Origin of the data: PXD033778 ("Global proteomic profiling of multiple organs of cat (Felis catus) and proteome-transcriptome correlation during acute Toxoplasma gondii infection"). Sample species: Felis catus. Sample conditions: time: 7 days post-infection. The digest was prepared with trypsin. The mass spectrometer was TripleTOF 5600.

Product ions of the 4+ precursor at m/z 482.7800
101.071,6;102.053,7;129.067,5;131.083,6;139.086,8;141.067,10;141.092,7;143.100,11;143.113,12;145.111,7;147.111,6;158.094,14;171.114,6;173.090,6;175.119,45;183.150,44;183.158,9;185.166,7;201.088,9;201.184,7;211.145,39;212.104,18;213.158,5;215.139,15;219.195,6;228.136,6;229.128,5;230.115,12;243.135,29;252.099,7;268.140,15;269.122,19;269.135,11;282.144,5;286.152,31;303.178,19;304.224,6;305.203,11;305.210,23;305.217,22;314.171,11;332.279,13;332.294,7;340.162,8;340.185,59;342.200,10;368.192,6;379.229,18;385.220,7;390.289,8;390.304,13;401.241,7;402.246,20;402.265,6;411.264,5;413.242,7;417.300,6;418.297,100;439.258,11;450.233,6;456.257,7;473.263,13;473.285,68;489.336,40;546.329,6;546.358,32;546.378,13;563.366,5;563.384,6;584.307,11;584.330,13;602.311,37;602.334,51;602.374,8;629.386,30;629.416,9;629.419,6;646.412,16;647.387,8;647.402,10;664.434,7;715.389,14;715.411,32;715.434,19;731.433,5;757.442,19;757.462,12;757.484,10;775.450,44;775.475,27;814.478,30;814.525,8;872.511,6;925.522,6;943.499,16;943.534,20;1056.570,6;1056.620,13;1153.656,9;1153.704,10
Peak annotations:
* 175.119 = y1
* 303.178 = y2
* 402.246 = y3
* 473.285 = y4
* 602.334 = y5
* 715.411 = y6
* 814.478 = y7
* 943.534 = y8
* 1056.620 = y9
* 1153.656 = y10
* 418.297 = b1
* 489.336 = b2
* 546.358 = b3
* 647.402 = b4
* 775.450 = b5
* 872.511 = b6
* 158.094 = y1-NH3
* 286.152 = y2-NH3
* 385.220 = y3-NH3
* 456.257 = y4-NH3
* 584.307 = y5-H2O
* 925.522 = y8-H2O
* 629.386 = b4-H2O
* 757.442 = b5-H2O
* 390.304 = a1
* 129.067 = AG internal
* 171.114 = AV internal
* 173.090 = EA-CO internal
* 183.150 = PL-CO internal
* 185.166 = VL-CO internal
* 201.088 = EA internal
* 211.145 = PL internal
* 212.104 = TQ-H2O internal
* 213.158 = VL internal
* 215.139 = LE-CO internal
* 228.136 = VQ internal
* 230.115 = TQ internal
* 243.135 = LE internal
* 314.171 = LEA internal
* 340.185 = PLE internal
* 342.200 = LEV internal
* 413.242 = VLEA internal
* 439.258 = PLEV internal
* 101.071 = imm(Q)
Sequence: (itraq8)-LAGTQPLEVLEAVQR
How sure: very high, 99%
Mods: an iTRAQ 8-plex tag on the N-terminus | Elemental formula: C78[13C]7H146N23[15N]O26 | Intensity explained: 63% | Cleavages seen: 14 of 14 | Protein match: Ubiquitin-like modifier-activating enzyme 1 (UBA1, A0ABI7WAR7) | Position in protein: 693-707 | Observed mass: 1927.091 Da